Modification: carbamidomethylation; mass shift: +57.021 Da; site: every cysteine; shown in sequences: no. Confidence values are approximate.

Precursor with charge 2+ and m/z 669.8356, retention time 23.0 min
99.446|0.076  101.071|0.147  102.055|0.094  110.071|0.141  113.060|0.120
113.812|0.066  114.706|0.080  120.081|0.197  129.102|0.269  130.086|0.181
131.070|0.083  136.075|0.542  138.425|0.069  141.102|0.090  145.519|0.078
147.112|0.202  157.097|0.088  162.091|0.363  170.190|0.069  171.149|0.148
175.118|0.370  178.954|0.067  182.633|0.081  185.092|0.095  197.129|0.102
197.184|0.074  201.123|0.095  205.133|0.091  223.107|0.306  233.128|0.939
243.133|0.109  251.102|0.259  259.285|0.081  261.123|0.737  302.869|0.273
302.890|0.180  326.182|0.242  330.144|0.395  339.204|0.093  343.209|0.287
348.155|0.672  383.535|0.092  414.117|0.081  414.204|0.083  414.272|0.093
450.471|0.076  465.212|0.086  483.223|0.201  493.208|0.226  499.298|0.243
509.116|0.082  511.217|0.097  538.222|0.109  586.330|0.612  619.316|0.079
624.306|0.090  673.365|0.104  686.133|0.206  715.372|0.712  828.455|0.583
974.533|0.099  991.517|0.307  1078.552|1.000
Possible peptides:
* [Delta:H(2)C(2)]-YASYLESGVPAR, 85%
Modified residues: an acetaldehyde adduct on the N-terminus | Monoisotopic mass: 1337.6616 Da | Share of listed intensity explained: 71% | Backbone bonds with an ion: 8 of 11 | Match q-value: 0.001 | From protein: Rheumatoid factor RF10-2 (Ig Vkappa, Q65ZN3) | Species: Mus musculus | Order not fixed by the main ion series: Y1-A2, G8-V9, P10-A11
Peak labels: y10 at 1078.552, a2 at 233.128, b2 at 261.123, y7 at 715.372, b3 at 348.155, y6 at 586.330, y8 at 828.455, Y immonium at 136.075, b3-18 at 330.144, y1 at 175.118, a1 at 162.091, y9 at 991.517, int(SY-28) at 223.107, y3 at 343.209, int(GV-28) at 129.102, int(SY) at 251.102, y5 at 499.298, y3-17 at 326.182, b4-18 at 493.208, a4 at 483.223, int(LE) at 243.133, int(VP) at 197.129, b4 at 511.217, E immonium at 102.055, b5 at 624.306, int(GV) at 157.097

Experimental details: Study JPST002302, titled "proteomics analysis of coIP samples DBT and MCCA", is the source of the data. The sample was prepared from Mus musculus. Recorded for this sample: genotype: wild type; treatment: IgG control pull-down. The peptides come from proteins digested with trypsin. Peptides were fragmented with HCD and the spectra were recorded on Q Exactive.